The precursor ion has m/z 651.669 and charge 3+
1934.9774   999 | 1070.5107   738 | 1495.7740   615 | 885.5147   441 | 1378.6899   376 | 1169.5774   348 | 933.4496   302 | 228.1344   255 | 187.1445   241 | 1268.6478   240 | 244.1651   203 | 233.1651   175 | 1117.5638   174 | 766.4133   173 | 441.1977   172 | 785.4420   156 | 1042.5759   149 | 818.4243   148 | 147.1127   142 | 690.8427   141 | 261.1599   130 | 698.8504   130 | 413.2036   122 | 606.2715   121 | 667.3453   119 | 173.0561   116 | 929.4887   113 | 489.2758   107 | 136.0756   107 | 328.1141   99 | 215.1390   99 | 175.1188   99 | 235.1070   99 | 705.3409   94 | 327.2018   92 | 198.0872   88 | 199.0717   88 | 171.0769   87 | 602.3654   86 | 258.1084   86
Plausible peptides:
1. QSEIVQVVHDLVENSEK: 99%
Elemental formula: C83H137N23O31
Cleavages seen: 10 of 16
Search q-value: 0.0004
Protein: L-fucose kinase (NEMVEDRAFT_v1g168454, A7SAS0)
Protein's organism: Nematostella vectensis
Precursor neutral mass: 1951.985 Da
Order not shown by the fragments: Q1-I4, E13-E16
Peak identities: y1 (147.11), y5 (606.27), y6 (705.34), y7 (818.42), y8 (933.45), y9 (1070.51), y10 (1169.58), y11 (1268.65), y12++ (698.85), y13 (1495.77), y12-H2O (1378.69), b2-H2O (198.09), b2-NH3 (199.07), b3-NH3 (328.11), b4-NH3 (441.20), b6-H2O (667.35), b7-H2O (766.41), b10-H2O (1117.56), internal VQ (228.13), internal VQV (327.20)

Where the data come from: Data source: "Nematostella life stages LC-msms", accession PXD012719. The sample derives from Nematostella vectensis. The digest was prepared with trypsin. The instrument in this experiment was Q Exactive. Where isotope peaks gave a fragment's charge, it was converted to its singly charged m/z.